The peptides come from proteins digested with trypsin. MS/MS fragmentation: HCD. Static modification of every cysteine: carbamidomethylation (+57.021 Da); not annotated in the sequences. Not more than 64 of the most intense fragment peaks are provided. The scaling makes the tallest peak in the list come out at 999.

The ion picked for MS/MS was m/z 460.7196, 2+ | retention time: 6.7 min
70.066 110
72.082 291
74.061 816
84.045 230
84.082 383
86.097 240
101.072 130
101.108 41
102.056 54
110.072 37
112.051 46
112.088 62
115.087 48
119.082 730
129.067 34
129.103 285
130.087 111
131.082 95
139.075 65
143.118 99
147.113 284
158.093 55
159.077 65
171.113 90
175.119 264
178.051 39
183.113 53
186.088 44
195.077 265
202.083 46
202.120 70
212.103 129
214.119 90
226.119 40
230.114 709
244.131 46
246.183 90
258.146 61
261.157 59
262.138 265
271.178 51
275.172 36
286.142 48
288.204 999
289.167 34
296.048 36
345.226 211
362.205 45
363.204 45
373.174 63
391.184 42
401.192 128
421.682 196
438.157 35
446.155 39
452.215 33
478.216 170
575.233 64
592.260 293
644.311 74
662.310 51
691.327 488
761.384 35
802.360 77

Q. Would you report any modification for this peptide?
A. No, there is none to report.

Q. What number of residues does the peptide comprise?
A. Number of residues: 8.

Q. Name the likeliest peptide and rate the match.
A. TQVNSEDK (very strong, 99%)

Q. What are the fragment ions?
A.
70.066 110 n/a
72.082 291 Imm-V
74.061 816 a(1)
84.045 230 Imm-E-H2O
84.082 383 Imm-K-NH3
86.097 240 n/a
101.072 130 Imm-Q
101.108 41 Imm-K
102.056 54 Imm-E
110.072 37 n/a
112.051 46 n/a
112.088 62 n/a
115.087 48 n/a
119.082 730 n/a
129.067 34 n/a
129.103 285 y(1)-H2O
130.087 111 y(1)-NH3
131.082 95 n/a
139.075 65 n/a
143.118 99 n/a
147.113 284 y(1)
158.093 55 n/a
159.077 65 n/a
171.113 90 n/a
175.119 264 n/a
178.051 39 n/a
183.113 53 n/a
186.088 44 n/a
195.077 265 n/a
202.083 46 NS internal
202.120 70 a(2)
212.103 129 b(2)-H2O
214.119 90 VN internal
226.119 40 n/a
230.114 709 b(2)
244.131 46 y(2)-H2O
246.183 90 n/a
258.146 61 n/a
261.157 59 n/a
262.138 265 y(2)
271.178 51 n/a
275.172 36 n/a
286.142 48 n/a
288.204 999 n/a
289.167 34 n/a
296.048 36 n/a
345.226 211 n/a
362.205 45 n/a
363.204 45 n/a
373.174 63 y(3)-H2O
391.184 42 y(3)
401.192 128 y(7)-H2O²⁺
421.682 196 n/a
438.157 35 n/a
446.155 39 NSED internal
452.215 33 n/a
478.216 170 y(4)
575.233 64 y(5)-NH3
592.260 293 y(5)
644.311 74 n/a
662.310 51 n/a
691.327 488 y(6)
761.384 35 n/a
802.360 77 y(7)-NH3

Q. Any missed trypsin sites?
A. None were missed.